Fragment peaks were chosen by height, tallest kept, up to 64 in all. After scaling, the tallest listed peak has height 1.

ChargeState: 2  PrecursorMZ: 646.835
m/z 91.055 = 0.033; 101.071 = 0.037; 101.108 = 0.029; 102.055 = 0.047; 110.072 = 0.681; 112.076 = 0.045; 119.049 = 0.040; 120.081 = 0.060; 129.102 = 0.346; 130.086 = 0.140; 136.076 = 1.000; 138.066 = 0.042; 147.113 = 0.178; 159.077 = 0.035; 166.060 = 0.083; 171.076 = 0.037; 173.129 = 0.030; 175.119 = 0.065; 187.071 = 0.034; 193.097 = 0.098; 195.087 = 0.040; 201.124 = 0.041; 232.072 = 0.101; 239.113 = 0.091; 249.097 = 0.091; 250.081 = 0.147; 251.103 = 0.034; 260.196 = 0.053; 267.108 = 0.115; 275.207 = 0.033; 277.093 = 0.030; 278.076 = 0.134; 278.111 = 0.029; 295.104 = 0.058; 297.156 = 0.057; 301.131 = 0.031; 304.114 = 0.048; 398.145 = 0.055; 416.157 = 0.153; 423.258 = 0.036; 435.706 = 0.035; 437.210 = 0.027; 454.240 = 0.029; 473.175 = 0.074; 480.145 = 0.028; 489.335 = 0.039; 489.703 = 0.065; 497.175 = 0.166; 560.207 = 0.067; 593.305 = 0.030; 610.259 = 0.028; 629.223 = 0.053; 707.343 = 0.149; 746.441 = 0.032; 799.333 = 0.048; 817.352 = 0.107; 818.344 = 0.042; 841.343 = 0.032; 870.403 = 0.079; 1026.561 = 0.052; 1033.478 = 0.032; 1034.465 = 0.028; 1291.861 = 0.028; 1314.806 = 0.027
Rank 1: HEGLK(fo)NYYLK (confidence 90%)
Neutral mass: 1291.655 Da | Stretches of unproven order: H1-E2, G3-L4
Matched peaks: imm(K) 101.108, imm(E) 102.055, imm(H) 110.072, y1-H2O 129.102, y1-NH3 130.086, imm(Y) 136.076, y1 147.113, internal EG-CO 159.077, internal EG 187.071, a2 239.113, b2-H2O 249.097, y2 260.196, b2 267.108, internal NY 278.111, b5²⁺ 297.156, y3 423.258, b7²⁺ 435.706, b4 437.210, b5 593.305, b6 707.343, b7 870.403, y8 1026.561, b8 1033.478

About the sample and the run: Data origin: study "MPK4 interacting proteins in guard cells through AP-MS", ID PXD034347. The sample analysed here came from Arabidopsis thaliana. Sample conditions: treatment: bait: anti-FLAG immunoprecipitation; extract: anti-FLAG immunoprecipitate. Cleaved with trypsin. The spectra come from Q Exactive, and fragmentation was by HCD.